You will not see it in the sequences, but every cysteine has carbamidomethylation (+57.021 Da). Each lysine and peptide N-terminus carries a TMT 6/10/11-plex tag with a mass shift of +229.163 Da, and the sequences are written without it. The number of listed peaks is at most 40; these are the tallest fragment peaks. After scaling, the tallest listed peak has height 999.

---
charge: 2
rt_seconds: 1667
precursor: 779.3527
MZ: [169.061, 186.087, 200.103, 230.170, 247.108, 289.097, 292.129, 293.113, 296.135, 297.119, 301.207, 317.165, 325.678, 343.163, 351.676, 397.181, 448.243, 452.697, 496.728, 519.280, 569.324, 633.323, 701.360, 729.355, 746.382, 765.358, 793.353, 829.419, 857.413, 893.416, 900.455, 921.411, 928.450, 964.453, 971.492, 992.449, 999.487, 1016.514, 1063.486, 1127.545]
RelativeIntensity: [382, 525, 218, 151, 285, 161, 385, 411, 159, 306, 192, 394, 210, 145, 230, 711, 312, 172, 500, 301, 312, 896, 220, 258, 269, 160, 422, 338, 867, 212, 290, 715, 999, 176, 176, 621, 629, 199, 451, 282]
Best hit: AM[Oxidation]ANCQAAQGQY
Match probability: 99%
Modifications: oxidation on M2 | Precursor mass error: -0.4 ppm | Explained intensity: 60% | Backbone bonds with an ion: 8 of 11 | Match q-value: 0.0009 | Protein's organism: Mus musculus | Residues the ladder does not order: Q9-Y12
Assigned peaks: {"whole tag": 230.17, "y2-H2O+": 292.13, "y2-NH3+": 293.11, "b1+": 301.21, "b2+": 448.24, "b3+": 519.28, "b4-CH4SO+": 569.32, "b4+": 633.32, "b5-CH4SO+": 729.36, "y7+": 765.36, "b5+": 793.35, "b6-CH4SO+": 857.41, "a6+": 893.42, "b6+": 921.41, "b7-CH4SO+": 928.45, "a7+": 964.45, "b7+": 992.45, "b8-CH4SO+": 999.49, "b8+": 1063.49, "b9-CH4SO+": 1127.55}

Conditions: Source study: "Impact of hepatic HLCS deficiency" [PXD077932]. The sample analysed here came from Mus musculus. Sample conditions: run type: fraction series; material: liver; genotype: Hlcs floxed; time: 24 h fasted; tmt mix: eGFP-injected control and iCre-injected Hlcs liver knockout; fraction: 3. Protease used: trypsin. MS instrument: Orbitrap Fusion Lumos | fragmentation: HCD.